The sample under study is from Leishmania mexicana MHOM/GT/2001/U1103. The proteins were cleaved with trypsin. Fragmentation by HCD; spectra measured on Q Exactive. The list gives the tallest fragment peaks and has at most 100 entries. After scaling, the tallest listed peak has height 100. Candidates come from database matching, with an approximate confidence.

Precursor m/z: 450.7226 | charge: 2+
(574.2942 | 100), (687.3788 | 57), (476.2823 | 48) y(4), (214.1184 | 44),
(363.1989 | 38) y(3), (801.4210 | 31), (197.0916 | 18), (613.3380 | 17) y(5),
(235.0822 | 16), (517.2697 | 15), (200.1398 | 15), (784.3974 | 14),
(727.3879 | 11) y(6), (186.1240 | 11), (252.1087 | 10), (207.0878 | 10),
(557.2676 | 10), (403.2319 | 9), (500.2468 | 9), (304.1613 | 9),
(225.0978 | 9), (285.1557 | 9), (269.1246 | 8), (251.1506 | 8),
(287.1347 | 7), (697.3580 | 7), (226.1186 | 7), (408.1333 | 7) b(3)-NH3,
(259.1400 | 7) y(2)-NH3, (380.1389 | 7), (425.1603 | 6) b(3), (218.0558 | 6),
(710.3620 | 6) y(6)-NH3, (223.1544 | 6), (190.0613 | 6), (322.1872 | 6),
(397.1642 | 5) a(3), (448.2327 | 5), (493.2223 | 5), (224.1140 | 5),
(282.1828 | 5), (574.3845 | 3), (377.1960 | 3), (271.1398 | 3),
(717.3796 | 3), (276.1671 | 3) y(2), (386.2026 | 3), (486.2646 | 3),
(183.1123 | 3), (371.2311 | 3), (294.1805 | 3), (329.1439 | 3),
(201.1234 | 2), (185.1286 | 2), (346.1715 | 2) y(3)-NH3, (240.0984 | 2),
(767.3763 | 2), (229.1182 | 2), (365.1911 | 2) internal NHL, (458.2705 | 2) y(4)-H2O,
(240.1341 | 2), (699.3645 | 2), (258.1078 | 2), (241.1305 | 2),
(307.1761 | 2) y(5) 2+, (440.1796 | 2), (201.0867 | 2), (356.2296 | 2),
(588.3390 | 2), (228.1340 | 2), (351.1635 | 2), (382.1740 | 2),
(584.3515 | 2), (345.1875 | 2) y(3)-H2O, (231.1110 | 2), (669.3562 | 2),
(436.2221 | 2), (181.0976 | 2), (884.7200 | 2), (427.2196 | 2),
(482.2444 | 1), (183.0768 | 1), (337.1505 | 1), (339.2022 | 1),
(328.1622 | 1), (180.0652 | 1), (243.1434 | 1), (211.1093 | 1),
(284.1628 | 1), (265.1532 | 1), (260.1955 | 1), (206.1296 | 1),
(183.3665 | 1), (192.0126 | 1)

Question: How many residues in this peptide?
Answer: The peptide has 7 residues.

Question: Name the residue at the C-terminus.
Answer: Arginine, i.e. R.

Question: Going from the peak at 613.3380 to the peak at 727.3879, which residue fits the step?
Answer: The spacing comes out at 114.0499. That corresponds to asparagine (N), residue mass 114.0429.

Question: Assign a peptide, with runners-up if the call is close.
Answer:
- (+42.01)-MNHLSTR (secure, 99%)
Likely also present: VNIGNVER, charge 2, m/z 450.75; its peaks: b(2) 214.12, y(2) 304.16, y(3) 403.23, y(4) 517.27, y(5) 574.29, y(6) 687.38, y(7) 801.42